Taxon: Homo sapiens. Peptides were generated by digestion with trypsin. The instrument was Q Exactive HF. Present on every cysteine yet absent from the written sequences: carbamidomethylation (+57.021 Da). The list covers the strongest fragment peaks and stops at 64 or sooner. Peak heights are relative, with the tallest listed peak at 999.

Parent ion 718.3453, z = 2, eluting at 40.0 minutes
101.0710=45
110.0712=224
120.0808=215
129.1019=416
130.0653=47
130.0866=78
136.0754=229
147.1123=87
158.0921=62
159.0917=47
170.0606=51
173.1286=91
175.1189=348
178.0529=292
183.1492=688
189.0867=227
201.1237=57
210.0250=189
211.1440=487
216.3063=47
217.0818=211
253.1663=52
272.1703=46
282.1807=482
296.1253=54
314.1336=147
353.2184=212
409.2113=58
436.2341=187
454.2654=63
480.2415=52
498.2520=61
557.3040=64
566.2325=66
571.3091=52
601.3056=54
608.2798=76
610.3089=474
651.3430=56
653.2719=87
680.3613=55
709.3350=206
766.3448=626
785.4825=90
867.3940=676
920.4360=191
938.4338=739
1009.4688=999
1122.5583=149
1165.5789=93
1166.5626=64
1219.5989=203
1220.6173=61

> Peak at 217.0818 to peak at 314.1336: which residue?
A difference of 97.0518 is observed; it matches proline (P), residue mass 97.0528.

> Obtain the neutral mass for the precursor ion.
Neutral mass = 2 × (m/z − 1.00728) = 1434.676 Da.

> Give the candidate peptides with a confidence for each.
SEPLAATGTGDFNR
Reliability: confident

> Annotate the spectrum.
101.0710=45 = unknown
110.0712=224 = unknown
120.0808=215 = F immonium
129.1019=416 = unknown
130.0653=47 = unknown
130.0866=78 = unknown
136.0754=229 = unknown
147.1123=87 = unknown
158.0921=62 = y1-17
159.0917=47 = unknown
170.0606=51 = unknown
173.1286=91 = unknown
175.1189=348 = y1
178.0529=292 = unknown
183.1492=688 = int. PL-28
189.0867=227 = a2
201.1237=57 = unknown
210.0250=189 = unknown
211.1440=487 = int. PL
216.3063=47 = unknown
217.0818=211 = b2
253.1663=52 = unknown
272.1703=46 = unknown
282.1807=482 = int. PLA
296.1253=54 = b3-18
314.1336=147 = b3
353.2184=212 = int. PLAA
409.2113=58 = b4-18
436.2341=187 = y3
454.2654=63 = int. PLAAT
480.2415=52 = b5-18
498.2520=61 = b5
557.3040=64 = unknown
566.2325=66 = unknown
571.3091=52 = unknown
601.3056=54 = y12-18(2+)
608.2798=76 = y5
610.3089=474 = y12(2+)
651.3430=56 = unknown
653.2719=87 = unknown
680.3613=55 = unknown
709.3350=206 = y6
766.3448=626 = y7
785.4825=90 = unknown
867.3940=676 = y8
920.4360=191 = y9-18
938.4338=739 = y9
1009.4688=999 = y10
1122.5583=149 = y11
1165.5789=93 = unknown
1166.5626=64 = unknown
1219.5989=203 = y12
1220.6173=61 = unknown